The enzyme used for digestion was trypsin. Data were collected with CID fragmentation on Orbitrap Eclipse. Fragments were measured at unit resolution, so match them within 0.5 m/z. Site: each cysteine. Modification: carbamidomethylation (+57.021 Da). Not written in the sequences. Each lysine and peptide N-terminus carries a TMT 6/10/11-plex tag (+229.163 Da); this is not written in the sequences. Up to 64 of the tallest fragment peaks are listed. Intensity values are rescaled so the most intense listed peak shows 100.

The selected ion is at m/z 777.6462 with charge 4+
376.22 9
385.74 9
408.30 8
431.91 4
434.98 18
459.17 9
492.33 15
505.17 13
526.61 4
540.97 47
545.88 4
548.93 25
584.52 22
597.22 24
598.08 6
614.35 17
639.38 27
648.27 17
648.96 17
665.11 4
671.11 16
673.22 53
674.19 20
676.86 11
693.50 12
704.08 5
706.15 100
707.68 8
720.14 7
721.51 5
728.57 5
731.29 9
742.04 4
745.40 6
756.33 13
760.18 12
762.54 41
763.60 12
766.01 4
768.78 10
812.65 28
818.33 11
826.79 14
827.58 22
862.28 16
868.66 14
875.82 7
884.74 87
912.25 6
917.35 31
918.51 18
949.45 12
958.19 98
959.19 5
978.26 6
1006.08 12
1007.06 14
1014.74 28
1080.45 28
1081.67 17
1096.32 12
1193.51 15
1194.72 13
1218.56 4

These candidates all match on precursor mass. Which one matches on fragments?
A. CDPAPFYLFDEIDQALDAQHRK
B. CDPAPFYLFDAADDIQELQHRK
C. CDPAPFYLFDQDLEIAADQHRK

Answer: A

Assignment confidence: 99%
Peaks accounted for: {"y_10++": 706.15, "y_14++": 958.19, "y_13++": 884.74, "b_4": 673.22, "b_7++": 540.97, "y_11++": 762.54, "b_6": 917.35, "b_7": 1080.45, "y_18+++": 812.65, "y_15++": 1014.74, "y_7++": 548.93, "b_4 isotope": 674.19, "b_6 isotope": 918.51, "y_5++": 434.98, "y_9++": 648.27, "y_6++": 492.33, "b_8": 1193.51, "y_20+++ or y_5": 868.66, "y_12++": 826.79, "b_2": 505.17, "y_16++ or y_7": 1096.32, "y_15+++": 676.86, "y_16+++": 731.29, "y_1": 376.22}